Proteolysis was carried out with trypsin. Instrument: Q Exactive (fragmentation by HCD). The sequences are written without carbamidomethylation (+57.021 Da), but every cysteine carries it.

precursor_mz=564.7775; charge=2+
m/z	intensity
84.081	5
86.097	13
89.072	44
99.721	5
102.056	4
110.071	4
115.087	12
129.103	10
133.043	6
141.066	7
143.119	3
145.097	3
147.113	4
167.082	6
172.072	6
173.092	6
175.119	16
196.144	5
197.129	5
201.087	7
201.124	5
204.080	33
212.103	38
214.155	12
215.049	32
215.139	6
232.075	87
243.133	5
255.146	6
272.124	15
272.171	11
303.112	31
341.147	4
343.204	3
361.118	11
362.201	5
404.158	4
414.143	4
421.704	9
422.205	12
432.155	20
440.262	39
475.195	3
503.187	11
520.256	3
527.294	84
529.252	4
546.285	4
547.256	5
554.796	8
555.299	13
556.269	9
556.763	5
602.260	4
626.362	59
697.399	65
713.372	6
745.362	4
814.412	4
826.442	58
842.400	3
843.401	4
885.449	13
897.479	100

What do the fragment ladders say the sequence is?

With a charge of 2+, the precursor at m/z 564.7775 amounts to 1127.540 Da as a neutral molecule.

Take water plus a proton (19.018) as the start and read the y series from the C-terminus:
y1 175.119: +156.101 = R
y2 272.171: +97.052 = P
y4 440.262: +168.091 = a gap that may be A + P (this step gives no order)
y5 527.294: +87.032 = S
y6 626.362: +99.068 = V
y7 697.399: +71.037 = A
y8 826.442: +129.043 = E
y9 897.479: +71.037 = A
Last y ion to MH+: 231.07 = a gap that may be A + C(+57.02) (this step gives no order)

Beginning at a proton (1.007), read the b ions from the N-terminus:
b2 232.075: +231.068 = a gap that may be A + C(+57.02) (this step gives no order)
b3 303.112: +71.037 = A
b4 432.155: +129.043 = E
b5 503.187: +71.032 = A
b6 602.260: +99.073 = V

Together the steps give (231.068 Da)AEAVS(168.091 Da)PR, with each open stretch written as its mass.

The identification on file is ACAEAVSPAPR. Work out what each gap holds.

AC(cam) weighs 231.068, for the gap of 231.068.
PA weighs 168.090, for the gap of 168.091.
The whole peptide comes to 1127.539 Da, against 1127.540 measured.

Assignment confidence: 99%
Fragment ions:
175.119,y1
272.171,y2
440.262,y4
527.294,y5
626.362,y6
697.399,y7
826.442,y8
897.479,y9
232.075,b2
303.112,b3
432.155,b4
503.187,b5
602.260,b6
255.146,y2-17
520.256,y10-18^2
414.143,b4-18
204.080,a2
404.158,a4
475.195,a5
556.269,precursor-17^2
173.092,internal AE-28
201.087,internal AE
272.124,internal AEA
361.118,internal CAE
102.056,immonium E
133.043,immonium C(cam)